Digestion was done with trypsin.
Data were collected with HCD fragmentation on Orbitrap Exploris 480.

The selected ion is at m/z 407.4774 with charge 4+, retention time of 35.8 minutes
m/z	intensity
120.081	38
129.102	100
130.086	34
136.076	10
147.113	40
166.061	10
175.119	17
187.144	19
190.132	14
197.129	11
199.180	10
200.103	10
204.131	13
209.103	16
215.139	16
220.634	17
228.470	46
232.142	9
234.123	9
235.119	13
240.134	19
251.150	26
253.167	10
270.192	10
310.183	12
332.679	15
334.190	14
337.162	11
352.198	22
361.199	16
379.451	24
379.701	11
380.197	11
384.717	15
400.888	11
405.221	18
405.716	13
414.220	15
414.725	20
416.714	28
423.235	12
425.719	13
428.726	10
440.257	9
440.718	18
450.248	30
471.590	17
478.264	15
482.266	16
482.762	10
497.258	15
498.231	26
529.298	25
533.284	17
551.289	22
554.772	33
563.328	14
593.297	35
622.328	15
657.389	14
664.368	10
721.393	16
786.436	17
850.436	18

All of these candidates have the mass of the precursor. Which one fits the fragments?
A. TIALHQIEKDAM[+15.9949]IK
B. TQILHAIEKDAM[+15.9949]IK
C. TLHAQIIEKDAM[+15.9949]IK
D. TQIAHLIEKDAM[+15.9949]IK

Candidate C. The number of matched b and y ions is 11 for A, 9 for B, 13 for C and 11 for D.

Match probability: 99%
Explained peaks:
y1 147.113
y4 478.264
y5 593.297
y6 721.393
y6 2+ 361.199
y7 850.436
y7 2+ 425.719
y8 2+ 482.266
y12 3+ 471.590
b2 215.139
b3 352.198
b4 423.235
b5 551.289
y1-H2O 129.102
y1-NH3 130.086
y5-CH4SO 529.298
y6-CH4SO 657.389
y7-CH4SO 786.436
y7-H2O 2+ 416.714
b2-H2O 197.129
b3-H2O 334.190
b4-H2O 405.221
b5-H2O 533.284
a2 187.144
int. HAQ 337.162
int. LHAQ 450.248